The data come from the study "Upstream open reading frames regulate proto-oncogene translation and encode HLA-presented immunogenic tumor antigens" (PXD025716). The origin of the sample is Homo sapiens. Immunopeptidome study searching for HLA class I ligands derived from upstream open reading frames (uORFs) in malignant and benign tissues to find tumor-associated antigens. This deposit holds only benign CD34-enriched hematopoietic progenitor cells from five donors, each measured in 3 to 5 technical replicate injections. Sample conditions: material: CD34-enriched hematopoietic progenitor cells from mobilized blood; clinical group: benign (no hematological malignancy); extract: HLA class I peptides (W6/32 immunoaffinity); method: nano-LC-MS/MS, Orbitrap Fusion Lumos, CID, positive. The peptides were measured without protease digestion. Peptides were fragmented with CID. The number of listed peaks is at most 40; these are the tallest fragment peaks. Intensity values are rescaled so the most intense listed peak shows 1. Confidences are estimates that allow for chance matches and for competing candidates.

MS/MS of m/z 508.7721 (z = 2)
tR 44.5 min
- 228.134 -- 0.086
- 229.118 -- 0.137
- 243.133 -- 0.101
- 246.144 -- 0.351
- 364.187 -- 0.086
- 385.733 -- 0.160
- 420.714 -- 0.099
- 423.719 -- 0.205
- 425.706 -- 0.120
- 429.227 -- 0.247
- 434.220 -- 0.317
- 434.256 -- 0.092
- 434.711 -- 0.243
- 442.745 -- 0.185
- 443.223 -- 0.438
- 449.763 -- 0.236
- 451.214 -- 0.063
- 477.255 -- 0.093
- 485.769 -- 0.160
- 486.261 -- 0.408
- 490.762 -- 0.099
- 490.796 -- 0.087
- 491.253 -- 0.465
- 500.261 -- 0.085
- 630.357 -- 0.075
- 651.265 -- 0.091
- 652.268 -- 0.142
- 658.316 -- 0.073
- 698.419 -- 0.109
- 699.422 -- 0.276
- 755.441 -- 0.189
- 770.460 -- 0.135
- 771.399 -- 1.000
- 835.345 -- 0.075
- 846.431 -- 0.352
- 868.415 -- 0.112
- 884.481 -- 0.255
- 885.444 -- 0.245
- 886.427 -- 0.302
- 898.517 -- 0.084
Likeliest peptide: GLSERDINL
Estimated probability: 0.99
Chemical formula: C42H73N13O16
Calculated mass: 1015.5298 Da
Precursor error: -0.2 ppm
Explained intensity: 46%
Backbone bonds with an ion: 5 of 8
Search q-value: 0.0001
Protein: Pterin-4-alpha-carbinolamine dehydratase (PCBD1, P61457)
Organism: Homo sapiens
Precursor neutral mass: 1015.530 Da
Matched peaks: 246.144 = y2; 630.357 = y5; 846.431 = y7; 423.719 = y7²⁺; 658.316 = b6; 771.399 = b7; 885.444 = b8; 443.223 = b8²⁺; 228.134 = y2-H2O; 229.118 = y2-NH3; 868.415 = b8-NH3; 434.220 = b8-H2O²⁺; 434.711 = b8-NH3²⁺; 500.261 = parent-NH3²⁺